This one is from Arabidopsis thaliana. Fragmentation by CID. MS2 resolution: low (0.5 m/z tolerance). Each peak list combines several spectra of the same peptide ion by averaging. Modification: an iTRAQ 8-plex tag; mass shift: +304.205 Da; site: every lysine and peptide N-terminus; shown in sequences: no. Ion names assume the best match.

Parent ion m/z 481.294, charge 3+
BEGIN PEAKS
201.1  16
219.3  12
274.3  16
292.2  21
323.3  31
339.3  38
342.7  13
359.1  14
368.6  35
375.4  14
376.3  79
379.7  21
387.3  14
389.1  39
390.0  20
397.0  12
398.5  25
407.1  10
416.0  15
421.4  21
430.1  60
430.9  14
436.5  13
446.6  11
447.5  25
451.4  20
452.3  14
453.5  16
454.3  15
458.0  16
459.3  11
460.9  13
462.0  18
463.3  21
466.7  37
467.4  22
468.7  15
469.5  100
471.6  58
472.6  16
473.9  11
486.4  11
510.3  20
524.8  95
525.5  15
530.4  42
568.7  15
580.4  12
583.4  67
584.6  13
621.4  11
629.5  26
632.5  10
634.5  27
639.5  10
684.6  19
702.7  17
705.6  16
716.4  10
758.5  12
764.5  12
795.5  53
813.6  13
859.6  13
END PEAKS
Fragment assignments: y2 (274.3); y5 2+ (292.2); y6 2+ (342.7); b1 (376.3); y3 (387.3); b6 2+ (430.1); y4 (486.4); b3 (530.4); y5 (583.4); b4 (629.5); b10 2+ (634.5); y6 (684.6); b5 (758.5); y7 (813.6); b6 (859.6)
Sequences that fit:
1) APGVQ(deam)TPVIVR 0.99
Mods: deamidation on Q5; Molecular formula: C58[13C]7H112N17[15N]O18; Calculated monoisotopic mass: 1440.8607 Da; Stretches of unproven order: P2-G3